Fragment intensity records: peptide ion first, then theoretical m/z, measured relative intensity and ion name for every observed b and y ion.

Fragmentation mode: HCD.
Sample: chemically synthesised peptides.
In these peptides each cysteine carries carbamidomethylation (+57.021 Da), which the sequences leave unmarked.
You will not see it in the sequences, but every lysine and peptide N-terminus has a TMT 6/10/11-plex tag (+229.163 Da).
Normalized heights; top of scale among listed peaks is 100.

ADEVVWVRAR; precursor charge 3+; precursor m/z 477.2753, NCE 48
175.119 36 y1
246.156 17 y2
251.166 2 y4²⁺
301.207 13 b1
344.206 5 y5²⁺
393.740 3 y6²⁺
402.257 2 y3
416.234 99 b2
443.275 4 y7²⁺
501.326 4 y4
507.796 3 y8²⁺
545.277 100 b3
565.309 1 y9²⁺
644.345 21 b4
687.405 5 y5
743.414 5 b5
786.473 2 y6

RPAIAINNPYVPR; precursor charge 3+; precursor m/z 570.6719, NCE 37
175.119 27 y1
193.639 3 b1²⁺
272.172 32 y2
277.684 8 b3²⁺
316.182 23 y5²⁺
334.226 11 b4²⁺
369.745 60 b5²⁺
371.240 18 y3
386.271 11 b1
426.287 27 b6²⁺
483.308 69 b7²⁺
534.303 32 y4
540.330 95 b8²⁺
588.856 13 b9²⁺
614.346 4 y11²⁺
631.356 100 y5
662.872 3 y12²⁺
667.445 6 b4
670.388 16 b10²⁺
719.922 4 b11²⁺
738.482 33 b5
745.399 24 y6
768.448 5 b12²⁺
851.566 10 b6
859.442 40 y7
965.609 19 b7
972.526 8 y8
1043.563 8 y9
1079.652 16 b8
1324.737 6 y12

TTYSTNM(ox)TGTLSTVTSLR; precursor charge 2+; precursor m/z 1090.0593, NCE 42
175.119 100 y1
288.203 22 y2
331.218 95 b1
375.235 29 y3
432.266 86 b2
476.283 22 y4
575.351 22 y5
595.329 59 b3
676.399 20 y6
682.361 51 b4
763.431 15 y7
783.409 30 b5
876.515 22 y8
897.452 47 b6
977.563 7 y9
1034.584 69 y10
1135.632 19 y11

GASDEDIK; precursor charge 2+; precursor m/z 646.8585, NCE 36
287.192 15 b1
358.229 14 b2
376.276 41 y1
445.261 5 b3
489.360 88 y2
560.288 43 b4
604.387 5 y3
689.330 19 b5
733.429 25 y4
804.357 100 b6
917.441 15 b7
1006.525 6 y7

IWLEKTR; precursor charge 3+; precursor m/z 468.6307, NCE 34
175.119 67 y1
276.167 10 y2
317.216 62 y3²⁺
343.254 52 b1
381.737 5 y4²⁺
438.279 14 y5²⁺
529.334 52 b2
531.319 100 y6²⁺
564.863 62 b5²⁺
615.387 57 b6²⁺
642.418 29 b3
762.467 5 y4
771.460 19 b4
1061.630 5 y6

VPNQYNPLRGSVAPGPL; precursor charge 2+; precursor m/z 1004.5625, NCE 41
229.155 96 y2
286.176 34 y3
329.239 100 b1
383.229 30 y4
426.291 2 b2
454.266 8 y5
540.334 7 b3
668.393 12 b4
728.399 4 b11²⁺
777.933 2 b12²⁺
831.456 6 b5
853.489 5 y9
945.499 14 b6
1063.626 14 y11
1155.636 2 b8
1177.669 6 y12
1340.732 5 y13
1368.759 1 b10
1468.791 3 y14
1582.834 3 y15
1679.886 26 y16

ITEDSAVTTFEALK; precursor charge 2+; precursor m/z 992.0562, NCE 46
343.254 96 b1
376.276 63 y1
444.302 28 b2
489.360 24 y2
560.397 22 y3
573.345 25 b3
688.371 100 b4
775.404 57 b5
836.508 5 y5
846.441 52 b6
937.556 3 y6
945.509 17 b7
1038.603 2 y7
1046.557 5 b8
1147.604 2 b9

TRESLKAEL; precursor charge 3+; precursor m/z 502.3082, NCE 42
132.102 84 y1
244.163 100 b2²⁺
261.145 8 y2
308.684 47 b3²⁺
331.218 32 b1
352.200 53 b4²⁺
408.742 32 b5²⁺
487.319 29 b2
587.371 26 b6²⁺
587.853 26 y8²⁺
616.362 13 b3
622.890 8 b7²⁺
689.440 79 y4
703.394 16 b4
802.524 18 y5
816.478 79 b5
889.556 21 y6
1018.598 18 y7

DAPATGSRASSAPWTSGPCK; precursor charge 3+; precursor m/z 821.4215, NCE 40
317.183 8 y3²⁺
345.197 100 b1
345.694 4 y4²⁺
376.276 39 y1
416.234 49 b2
493.267 9 b8²⁺
513.287 6 b3
536.306 12 y2
572.301 4 b10²⁺
581.300 2 y8²⁺
584.324 22 b4
615.817 10 b11²⁺
633.359 41 y3
651.336 13 b12²⁺
660.334 3 y10²⁺
685.372 16 b5
690.381 51 y4
699.862 11 b13²⁺
742.393 11 b6
777.413 50 y5
792.902 7 b14²⁺
817.420 3 y13²⁺
829.425 12 b7
843.426 7 b15²⁺
878.460 39 y6
886.942 4 b16²⁺
889.446 4 y15²⁺
915.453 8 b17²⁺
939.970 3 y16²⁺
975.489 4 y17²⁺
1024.015 25 y18²⁺
1043.994 3 b19²⁺
1059.534 34 y19²⁺
1064.540 16 y7
1143.596 8 b10
1161.592 37 y8
1232.630 6 y9
1301.665 8 b12
1319.661 4 y10